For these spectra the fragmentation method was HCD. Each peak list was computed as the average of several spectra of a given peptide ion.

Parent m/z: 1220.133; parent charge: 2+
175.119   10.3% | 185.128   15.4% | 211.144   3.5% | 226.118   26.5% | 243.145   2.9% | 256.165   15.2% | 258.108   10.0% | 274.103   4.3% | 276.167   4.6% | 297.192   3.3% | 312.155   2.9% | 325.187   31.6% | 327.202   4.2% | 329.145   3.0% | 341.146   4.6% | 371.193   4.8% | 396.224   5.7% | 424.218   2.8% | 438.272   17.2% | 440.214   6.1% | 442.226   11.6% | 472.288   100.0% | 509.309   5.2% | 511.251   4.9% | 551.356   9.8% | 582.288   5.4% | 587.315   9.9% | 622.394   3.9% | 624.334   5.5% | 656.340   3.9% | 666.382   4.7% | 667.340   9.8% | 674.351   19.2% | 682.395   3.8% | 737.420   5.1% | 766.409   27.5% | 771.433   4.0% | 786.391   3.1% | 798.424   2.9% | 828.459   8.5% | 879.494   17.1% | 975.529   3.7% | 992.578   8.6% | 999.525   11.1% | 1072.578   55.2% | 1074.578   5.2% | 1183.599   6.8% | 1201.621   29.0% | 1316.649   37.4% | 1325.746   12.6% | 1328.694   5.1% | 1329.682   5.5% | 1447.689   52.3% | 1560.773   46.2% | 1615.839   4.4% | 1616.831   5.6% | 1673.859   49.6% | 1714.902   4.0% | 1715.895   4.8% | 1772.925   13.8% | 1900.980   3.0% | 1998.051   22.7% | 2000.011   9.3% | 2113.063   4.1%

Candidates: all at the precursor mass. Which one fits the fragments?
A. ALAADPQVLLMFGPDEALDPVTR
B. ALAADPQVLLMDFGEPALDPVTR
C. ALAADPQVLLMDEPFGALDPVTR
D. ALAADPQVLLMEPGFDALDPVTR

Candidate C. The number of matched b and y ions is 22 for A, 23 for B, 26 for C and 22 for D.

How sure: very strong
Marked peaks: 175.119 y1, 276.167 y2, 472.288 y4, 587.315 y5, 771.433 y7, 828.459 y8, 975.529 y9, 1072.578 y10, 1201.621 y11, 1316.649 y12, 1447.689 y13, 1560.773 y14, 1673.859 y15, 1772.925 y16, 1900.980 y17, 1998.051 y18, 999.525 y18^2, 2113.063 y19, 185.128 b2, 256.165 b3, 327.202 b4, 442.226 b5, 667.340 b7, 766.409 b8, 879.494 b9, 992.578 b10, 424.218 b5-H2O, 226.118 int(PQ), 258.108 int(AAD), 312.155 int(DPV), 325.187 int(PQV), 341.146 int(DPQ), 371.193 int(LAAD), 438.272 int(PQVL), 440.214 int(DPQV), 551.356 int(PQVLL), 682.395 int(PQVLLM)